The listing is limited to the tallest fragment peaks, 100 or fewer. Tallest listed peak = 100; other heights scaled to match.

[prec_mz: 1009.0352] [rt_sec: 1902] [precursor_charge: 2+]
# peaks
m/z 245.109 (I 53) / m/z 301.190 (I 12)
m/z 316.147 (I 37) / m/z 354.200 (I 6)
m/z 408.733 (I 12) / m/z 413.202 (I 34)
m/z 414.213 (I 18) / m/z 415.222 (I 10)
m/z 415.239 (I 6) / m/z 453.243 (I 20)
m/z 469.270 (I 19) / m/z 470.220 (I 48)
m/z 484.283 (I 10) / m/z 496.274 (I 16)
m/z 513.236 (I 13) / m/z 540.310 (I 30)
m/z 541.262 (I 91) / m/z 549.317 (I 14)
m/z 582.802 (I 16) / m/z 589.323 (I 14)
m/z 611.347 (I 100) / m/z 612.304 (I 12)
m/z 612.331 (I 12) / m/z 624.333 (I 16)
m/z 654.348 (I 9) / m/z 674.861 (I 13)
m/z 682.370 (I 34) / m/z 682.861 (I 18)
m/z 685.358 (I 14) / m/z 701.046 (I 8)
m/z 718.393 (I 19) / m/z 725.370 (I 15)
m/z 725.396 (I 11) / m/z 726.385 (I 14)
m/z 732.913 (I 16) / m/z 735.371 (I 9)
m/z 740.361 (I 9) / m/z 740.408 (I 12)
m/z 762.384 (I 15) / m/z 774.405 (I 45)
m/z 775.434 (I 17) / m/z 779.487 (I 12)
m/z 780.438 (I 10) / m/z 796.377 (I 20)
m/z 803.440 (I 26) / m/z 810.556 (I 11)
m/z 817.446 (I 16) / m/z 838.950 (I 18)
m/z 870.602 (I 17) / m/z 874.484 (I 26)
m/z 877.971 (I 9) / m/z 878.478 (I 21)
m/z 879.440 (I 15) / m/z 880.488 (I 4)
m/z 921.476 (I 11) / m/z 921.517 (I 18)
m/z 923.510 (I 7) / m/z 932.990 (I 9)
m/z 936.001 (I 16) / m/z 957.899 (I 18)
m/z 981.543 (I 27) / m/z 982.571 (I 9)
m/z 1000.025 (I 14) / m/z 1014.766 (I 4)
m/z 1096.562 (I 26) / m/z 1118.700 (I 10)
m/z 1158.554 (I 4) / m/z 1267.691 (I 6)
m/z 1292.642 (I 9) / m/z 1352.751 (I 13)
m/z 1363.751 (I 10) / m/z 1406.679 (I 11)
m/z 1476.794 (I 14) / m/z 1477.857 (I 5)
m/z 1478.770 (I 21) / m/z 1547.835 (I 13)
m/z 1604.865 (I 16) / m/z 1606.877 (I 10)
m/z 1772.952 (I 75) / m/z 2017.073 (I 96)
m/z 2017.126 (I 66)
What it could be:
#1 AKTPAAAPTATDPVAIAGPAPE | near certain
Calculated mass: 2016.0528 Da | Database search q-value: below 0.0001 | Protein: Zinc-finger domain protein (CCNA_00189, A0A0H3C5C9) | Neutral mass: 2016.056 Da
What each peak is: 245.11 [y2] | 301.19 [b3] | 316.15 [y3] | 413.20 [y4] | 469.27 [b5] | 470.22 [y5] | 540.31 [b6] | 541.26 [y6] | 611.35 [b7] | 654.35 [y7] | 682.37 [b15(2+)] | 725.40 [y8] | 877.97 [b20-H2O(2+)] | 878.48 [b20-NH3(2+)] | 880.49 [b10] | 921.52 [y10] | 981.54 [b11] | 1000.03 [precursor-H2O(2+)] | 1096.56 [b12] | 1476.79 [b16] | 1547.84 [b17] | 1604.87 [b18] | 1772.95 [b20]

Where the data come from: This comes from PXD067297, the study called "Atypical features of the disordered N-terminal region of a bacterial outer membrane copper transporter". This sample is of Caulobacter vibrioides NA1000 origin. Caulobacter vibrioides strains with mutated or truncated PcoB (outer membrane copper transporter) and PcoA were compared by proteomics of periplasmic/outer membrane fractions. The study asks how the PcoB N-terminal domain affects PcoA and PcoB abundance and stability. The sample: strain: NA1000; medium: PYE. Protein cleavage by trypsin. Source instrument: timsTOF Pro.